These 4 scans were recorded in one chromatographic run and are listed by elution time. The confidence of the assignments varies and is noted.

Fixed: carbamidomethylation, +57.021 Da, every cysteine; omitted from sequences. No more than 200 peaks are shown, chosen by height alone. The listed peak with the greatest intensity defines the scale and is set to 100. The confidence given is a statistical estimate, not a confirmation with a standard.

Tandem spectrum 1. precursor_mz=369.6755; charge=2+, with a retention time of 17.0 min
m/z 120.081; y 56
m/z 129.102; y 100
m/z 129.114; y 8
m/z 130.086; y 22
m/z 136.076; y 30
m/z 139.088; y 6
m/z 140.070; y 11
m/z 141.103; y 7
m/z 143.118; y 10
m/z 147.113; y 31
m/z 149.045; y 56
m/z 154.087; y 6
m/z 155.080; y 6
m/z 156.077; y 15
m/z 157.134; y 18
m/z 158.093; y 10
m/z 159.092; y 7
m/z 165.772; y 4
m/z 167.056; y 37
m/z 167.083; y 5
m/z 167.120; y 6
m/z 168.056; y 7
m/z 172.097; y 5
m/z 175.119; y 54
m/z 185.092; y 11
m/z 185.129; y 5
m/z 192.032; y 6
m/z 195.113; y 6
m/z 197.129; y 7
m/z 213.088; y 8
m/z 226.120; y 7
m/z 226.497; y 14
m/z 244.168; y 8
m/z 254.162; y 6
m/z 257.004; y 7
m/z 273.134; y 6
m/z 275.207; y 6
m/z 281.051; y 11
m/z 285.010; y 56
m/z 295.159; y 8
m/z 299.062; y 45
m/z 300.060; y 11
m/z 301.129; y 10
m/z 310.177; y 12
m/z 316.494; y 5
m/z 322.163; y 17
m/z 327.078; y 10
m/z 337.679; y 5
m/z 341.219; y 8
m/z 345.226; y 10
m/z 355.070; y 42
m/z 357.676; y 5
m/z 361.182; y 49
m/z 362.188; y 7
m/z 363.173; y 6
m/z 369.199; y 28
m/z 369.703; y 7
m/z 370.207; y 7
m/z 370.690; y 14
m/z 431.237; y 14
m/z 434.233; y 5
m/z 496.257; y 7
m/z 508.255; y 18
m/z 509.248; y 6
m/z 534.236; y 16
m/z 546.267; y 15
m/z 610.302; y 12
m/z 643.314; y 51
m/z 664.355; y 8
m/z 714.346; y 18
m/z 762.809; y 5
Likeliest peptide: unknown

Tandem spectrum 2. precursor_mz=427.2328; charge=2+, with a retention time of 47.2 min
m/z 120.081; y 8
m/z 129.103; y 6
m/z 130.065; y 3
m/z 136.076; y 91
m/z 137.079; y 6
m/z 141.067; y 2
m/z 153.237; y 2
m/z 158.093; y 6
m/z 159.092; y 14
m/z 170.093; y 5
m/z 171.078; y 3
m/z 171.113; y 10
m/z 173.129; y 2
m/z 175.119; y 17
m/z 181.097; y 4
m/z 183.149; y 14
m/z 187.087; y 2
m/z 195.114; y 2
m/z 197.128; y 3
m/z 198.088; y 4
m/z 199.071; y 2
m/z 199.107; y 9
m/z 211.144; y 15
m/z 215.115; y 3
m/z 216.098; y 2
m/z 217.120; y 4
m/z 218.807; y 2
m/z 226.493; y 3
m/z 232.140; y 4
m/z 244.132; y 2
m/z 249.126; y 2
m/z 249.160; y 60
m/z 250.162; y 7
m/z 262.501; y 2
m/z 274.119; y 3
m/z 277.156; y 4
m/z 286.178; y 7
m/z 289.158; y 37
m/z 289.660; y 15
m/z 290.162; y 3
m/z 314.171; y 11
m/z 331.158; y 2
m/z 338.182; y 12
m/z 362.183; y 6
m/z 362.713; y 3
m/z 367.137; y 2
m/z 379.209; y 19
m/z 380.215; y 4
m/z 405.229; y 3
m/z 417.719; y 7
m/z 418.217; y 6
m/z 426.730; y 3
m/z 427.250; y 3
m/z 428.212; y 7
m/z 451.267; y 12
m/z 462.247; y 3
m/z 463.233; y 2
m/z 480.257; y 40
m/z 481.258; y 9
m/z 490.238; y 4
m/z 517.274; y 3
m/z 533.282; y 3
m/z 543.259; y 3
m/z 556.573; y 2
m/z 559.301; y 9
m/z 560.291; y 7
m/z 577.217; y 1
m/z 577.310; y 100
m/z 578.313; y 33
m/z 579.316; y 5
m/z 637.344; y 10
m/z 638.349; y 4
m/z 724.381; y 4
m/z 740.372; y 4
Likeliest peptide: LYPTFGR [0.95]
Molecular formula: C41H60N10O10; Share of listed intensity explained: 70%; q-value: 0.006
Fragment matches: 175.119 y1, 232.140 y2, 379.209 y3, 480.257 y4, 577.310 y5, 289.158 y5^2, 740.372 y6, 277.156 b2, 158.093 y1-17, 215.115 y2-17, 362.183 y3-17, 462.247 y4-18, 463.233 y4-17, 559.301 y5-18, 249.160 a2, 171.113 int PT-28, 181.097 int PT-18, 199.107 int PT, 120.081 imm. F, 136.076 imm. Y, 137.079 imm. Y isotope, 250.162 a2 isotope, 289.660 y5^2 isotope, 290.162 y5^2 2nd isotope, 380.215 y3 isotope, 481.258 y4 isotope, 578.313 y5 isotope, 579.316 y5 2nd isotope

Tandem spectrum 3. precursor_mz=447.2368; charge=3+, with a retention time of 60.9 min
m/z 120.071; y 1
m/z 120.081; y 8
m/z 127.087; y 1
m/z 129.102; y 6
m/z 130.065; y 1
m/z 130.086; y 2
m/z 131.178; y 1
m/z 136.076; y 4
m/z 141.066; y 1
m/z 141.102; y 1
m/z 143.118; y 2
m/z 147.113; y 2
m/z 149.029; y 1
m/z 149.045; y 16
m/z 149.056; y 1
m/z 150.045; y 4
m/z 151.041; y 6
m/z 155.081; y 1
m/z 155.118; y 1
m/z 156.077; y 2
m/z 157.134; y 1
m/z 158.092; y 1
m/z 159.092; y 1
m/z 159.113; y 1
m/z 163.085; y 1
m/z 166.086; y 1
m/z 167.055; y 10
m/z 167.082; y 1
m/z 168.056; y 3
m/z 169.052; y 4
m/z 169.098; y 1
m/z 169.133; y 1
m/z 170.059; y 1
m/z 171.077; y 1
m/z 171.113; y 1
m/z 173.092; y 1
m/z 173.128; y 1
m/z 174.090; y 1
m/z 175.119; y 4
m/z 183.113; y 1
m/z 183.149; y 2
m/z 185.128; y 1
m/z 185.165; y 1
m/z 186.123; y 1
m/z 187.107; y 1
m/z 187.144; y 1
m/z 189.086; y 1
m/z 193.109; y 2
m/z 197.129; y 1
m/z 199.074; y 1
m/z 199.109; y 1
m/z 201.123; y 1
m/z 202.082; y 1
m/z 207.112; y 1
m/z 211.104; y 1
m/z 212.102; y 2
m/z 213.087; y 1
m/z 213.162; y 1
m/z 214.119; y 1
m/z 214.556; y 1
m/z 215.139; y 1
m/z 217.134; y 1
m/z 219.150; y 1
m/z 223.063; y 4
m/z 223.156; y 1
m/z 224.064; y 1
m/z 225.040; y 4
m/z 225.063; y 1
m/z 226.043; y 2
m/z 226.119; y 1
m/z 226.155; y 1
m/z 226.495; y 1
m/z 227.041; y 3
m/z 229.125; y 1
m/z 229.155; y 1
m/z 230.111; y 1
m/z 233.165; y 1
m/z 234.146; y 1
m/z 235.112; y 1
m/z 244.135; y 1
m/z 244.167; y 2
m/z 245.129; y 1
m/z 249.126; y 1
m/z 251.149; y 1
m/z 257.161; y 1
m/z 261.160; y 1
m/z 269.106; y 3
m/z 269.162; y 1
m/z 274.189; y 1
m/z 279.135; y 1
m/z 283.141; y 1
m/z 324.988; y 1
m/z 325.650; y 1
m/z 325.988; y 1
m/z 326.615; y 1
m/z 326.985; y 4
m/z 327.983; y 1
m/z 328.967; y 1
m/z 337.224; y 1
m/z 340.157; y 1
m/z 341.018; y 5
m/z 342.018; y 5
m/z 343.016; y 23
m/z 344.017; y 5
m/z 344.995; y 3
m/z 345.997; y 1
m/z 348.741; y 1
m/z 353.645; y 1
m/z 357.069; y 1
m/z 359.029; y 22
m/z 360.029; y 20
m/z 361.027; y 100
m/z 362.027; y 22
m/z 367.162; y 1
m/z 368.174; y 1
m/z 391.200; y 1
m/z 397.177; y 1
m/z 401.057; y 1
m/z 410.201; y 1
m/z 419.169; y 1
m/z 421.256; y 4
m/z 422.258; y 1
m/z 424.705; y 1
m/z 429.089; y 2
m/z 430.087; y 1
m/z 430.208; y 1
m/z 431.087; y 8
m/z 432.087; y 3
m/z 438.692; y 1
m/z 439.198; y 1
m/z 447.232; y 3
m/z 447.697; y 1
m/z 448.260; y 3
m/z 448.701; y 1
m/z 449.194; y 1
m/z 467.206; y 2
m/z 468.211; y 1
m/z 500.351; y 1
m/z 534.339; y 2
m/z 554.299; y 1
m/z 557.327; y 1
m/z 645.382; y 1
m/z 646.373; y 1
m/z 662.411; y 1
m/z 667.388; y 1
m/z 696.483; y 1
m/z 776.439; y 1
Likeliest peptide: HMPTPNQLFVR [0.90]
Molecular formula: C60H94N18O15S; Share of listed intensity explained: 7%; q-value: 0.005
Fragment matches: 175.119 y1, 274.189 y2, 421.256 y3, 534.339 y4, 776.439 y6, 269.106 b2, 467.206 b4, 158.092 y1-17, 257.161 y2-17, 449.194 b4-18, 120.081 imm. F, 422.258 y3 isotope, 468.211 b4 isotope

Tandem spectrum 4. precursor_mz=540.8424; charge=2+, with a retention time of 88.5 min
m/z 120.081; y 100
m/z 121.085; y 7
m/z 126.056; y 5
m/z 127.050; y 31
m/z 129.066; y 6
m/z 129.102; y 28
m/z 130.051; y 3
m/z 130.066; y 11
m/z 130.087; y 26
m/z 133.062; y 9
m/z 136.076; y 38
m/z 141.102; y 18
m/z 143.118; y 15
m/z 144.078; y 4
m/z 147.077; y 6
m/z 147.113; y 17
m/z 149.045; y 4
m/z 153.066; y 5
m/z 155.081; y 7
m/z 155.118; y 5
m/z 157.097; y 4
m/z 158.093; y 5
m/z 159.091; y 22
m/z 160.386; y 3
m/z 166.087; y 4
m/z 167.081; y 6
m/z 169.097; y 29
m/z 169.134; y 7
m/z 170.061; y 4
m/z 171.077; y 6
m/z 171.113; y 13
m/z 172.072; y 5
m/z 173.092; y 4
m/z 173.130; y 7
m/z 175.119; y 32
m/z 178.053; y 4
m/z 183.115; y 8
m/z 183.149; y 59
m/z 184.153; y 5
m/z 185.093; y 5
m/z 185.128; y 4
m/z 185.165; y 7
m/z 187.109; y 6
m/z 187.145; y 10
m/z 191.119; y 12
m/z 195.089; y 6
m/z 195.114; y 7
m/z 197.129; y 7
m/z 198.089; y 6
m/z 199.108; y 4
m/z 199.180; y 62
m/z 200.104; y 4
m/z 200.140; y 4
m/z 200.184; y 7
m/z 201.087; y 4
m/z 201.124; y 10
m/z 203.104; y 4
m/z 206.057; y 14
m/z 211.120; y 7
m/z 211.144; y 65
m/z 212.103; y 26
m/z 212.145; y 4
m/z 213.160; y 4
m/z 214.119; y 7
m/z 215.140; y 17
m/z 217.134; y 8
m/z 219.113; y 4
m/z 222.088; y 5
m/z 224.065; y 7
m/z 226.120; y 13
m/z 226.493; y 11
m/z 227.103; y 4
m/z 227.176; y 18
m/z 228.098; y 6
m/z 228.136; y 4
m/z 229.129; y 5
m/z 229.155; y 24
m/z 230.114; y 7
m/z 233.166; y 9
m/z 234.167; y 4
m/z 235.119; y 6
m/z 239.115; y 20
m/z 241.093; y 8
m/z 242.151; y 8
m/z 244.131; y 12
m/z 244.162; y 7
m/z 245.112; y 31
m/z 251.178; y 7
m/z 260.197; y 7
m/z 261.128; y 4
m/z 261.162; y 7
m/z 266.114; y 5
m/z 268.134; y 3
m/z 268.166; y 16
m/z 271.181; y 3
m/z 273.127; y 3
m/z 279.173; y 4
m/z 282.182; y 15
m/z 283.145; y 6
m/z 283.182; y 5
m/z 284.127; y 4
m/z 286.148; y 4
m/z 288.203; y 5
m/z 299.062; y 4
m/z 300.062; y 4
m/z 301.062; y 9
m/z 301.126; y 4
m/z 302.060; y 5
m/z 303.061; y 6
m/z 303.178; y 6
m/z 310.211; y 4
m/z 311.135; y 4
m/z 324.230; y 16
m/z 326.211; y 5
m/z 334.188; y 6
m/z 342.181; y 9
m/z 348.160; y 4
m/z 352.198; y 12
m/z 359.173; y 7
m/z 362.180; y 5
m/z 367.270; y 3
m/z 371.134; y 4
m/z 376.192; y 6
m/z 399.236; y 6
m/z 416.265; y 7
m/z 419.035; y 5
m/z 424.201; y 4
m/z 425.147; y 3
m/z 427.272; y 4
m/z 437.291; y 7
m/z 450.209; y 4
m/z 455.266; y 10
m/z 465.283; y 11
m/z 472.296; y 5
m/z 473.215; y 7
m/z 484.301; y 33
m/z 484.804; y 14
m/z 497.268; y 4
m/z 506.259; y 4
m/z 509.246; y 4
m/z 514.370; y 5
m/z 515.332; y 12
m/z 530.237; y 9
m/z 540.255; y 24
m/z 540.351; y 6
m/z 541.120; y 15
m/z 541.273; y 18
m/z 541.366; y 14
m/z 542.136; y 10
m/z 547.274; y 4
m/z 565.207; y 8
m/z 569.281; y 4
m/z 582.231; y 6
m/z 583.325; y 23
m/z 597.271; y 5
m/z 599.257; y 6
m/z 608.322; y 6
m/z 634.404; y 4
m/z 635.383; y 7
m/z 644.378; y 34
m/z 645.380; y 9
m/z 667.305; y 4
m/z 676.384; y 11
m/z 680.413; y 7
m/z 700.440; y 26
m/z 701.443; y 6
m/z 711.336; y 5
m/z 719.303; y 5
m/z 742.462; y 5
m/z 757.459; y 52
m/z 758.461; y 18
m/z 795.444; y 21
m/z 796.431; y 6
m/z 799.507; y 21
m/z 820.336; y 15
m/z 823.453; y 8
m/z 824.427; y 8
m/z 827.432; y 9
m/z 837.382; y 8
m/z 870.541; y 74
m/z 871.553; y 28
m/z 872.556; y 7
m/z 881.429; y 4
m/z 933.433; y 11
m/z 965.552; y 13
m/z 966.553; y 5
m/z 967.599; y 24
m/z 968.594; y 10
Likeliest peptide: LPAVGELLLR [0.75]
Fragment matches: 175.119 y1, 288.203 y2, 514.370 y4, 700.440 y6, 799.507 y7, 870.541 y8, 967.599 y9, 484.301 y9^2, 211.144 b2, 282.182 b3, 158.093 y1-17, 271.181 y2-17, 183.149 a2, 228.136 int AVG, 268.166 int PAV, 184.153 a2 isotope, 212.145 b2 isotope, 283.182 b3 isotope, 484.804 y9^2 isotope, 701.443 y6 isotope, 871.553 y8 isotope, 872.556 y8 2nd isotope

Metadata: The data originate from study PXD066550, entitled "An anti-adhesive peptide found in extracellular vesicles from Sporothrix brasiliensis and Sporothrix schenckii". organism=Sporothrix sp. Protein cleavage by trypsin. Instrument: Orbitrap Exploris 480, HCD.